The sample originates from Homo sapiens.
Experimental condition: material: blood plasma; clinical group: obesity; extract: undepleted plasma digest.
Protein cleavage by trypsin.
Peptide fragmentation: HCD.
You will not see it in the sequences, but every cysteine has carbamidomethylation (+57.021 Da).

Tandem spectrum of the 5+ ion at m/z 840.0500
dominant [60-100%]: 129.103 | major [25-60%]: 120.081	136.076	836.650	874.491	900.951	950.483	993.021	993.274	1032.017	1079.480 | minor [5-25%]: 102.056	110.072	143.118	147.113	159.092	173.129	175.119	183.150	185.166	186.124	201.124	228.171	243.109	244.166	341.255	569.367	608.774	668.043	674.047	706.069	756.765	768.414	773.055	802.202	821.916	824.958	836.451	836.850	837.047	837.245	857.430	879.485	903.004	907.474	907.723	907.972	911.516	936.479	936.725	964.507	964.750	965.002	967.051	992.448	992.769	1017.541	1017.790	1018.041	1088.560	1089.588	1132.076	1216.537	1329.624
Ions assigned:
ion	m/z
y1	175.119
y9	992.448
y10	1079.480
y11	1216.537
y11(2+)	608.774
y12	1329.624
y15(2+)	821.916
y16(2+)	857.430
y17(2+)	900.951
y18(2+)	950.483
y19(2+)	1032.017
y20(2+)	1088.560
y21(2+)	1132.076
b2	228.171
b3	341.255
b5	569.367
b14(2+)	768.414
b15(2+)	824.958
b16(2+)	874.491
b17(2+)	903.004
b18(2+)	967.051
b19(3+)	674.047
prec-NH3(5+)	836.451
E immonium	102.056
H immonium	110.072
Y immonium	136.076
prec-NH3(5+) 13C	836.650
prec-NH3(5+) 13C2	836.850
prec-NH3(5+) 13C3	837.047
Suggested sequence: KVLLDGVQNPRAEDLVGKSLYVSATVILHSGSDMVQAER via the M+1 peak 90%
Mods: none | Formula: C182H304N52O59S | Share of listed intensity explained: 47% | Cleavages seen: 19 of 38 | Protein: Complement C3 (C3, P01024) | Position in protein: 305-343 | Organism: Homo sapiens | Order not shown by the fragments: K1-V2, L4-D5, G6-D14, T25-I27, G31-E38